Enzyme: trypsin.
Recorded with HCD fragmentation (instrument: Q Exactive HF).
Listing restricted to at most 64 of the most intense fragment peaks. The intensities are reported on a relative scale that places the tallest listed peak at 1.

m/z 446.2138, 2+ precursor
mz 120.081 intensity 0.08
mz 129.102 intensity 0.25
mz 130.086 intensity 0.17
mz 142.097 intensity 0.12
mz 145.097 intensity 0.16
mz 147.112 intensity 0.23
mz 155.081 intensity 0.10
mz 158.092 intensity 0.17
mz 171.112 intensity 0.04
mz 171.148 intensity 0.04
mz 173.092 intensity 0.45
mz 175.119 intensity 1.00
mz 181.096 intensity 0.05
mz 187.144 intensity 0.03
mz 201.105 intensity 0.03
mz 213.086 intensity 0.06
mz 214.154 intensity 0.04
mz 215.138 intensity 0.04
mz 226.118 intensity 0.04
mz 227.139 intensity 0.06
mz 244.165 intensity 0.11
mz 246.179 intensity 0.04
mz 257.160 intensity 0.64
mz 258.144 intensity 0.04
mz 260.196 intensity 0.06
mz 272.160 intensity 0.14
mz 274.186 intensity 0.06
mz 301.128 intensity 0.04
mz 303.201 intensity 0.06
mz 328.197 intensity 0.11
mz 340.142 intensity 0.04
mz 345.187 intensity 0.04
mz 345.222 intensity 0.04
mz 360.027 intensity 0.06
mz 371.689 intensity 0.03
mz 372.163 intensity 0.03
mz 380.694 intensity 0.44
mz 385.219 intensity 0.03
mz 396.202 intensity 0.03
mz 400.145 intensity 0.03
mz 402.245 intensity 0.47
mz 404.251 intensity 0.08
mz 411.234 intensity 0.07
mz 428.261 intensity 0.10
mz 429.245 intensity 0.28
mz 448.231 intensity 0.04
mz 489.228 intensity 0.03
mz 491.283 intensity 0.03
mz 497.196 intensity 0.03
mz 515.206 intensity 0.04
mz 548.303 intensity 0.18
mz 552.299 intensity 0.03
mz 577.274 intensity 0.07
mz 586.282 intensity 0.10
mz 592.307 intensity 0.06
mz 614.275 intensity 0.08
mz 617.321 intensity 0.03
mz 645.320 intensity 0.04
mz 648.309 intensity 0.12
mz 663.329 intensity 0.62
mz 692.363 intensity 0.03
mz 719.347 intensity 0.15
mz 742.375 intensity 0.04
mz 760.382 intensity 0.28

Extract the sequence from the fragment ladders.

For the precursor at m/z 446.2138 in charge state 2+, the neutral mass is 890.413 Da.

y ladder as read from the C-terminus, with water plus a proton (19.018) as the base:
y1 147.112: +128.094 = K
y2 246.179: +99.067 = V
y3 303.201: +57.022 = G
y4 404.251: +101.050 = T
y5 491.283: +87.032 = S
y6 548.303: +57.020 = G
y7 663.329: +115.026 = a gap consistent with D
y8 760.382: +97.053 = P
Between the last y ion and the whole peptide (MH+): 131.04 = M

So far the sequence reads MP<115.026>GSTGVK, with masses in place of the unread parts.

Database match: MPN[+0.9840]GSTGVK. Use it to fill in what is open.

N[+0.9840] weighs 115.027, for the gap of 115.026.
Total: 890.417 Da calculated, 890.413 Da from the precursor.

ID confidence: 99%
Fragment assignments: 129.102 = y1-H2O+, 130.086 = y1-NH3+, 147.112 = y1+, 201.105 = a2+, 246.179 = y2+, 258.144 = internal TGV, 303.201 = y3+, 371.689 = y8-H2O++, 380.694 = y8++, 404.251 = y4+, 491.283 = y5+, 515.206 = internal PN[+0.9840]GSTG, 548.303 = y6+, 645.320 = y7-H2O+, 663.329 = y7+, 742.375 = y8-H2O+, 760.382 = y8+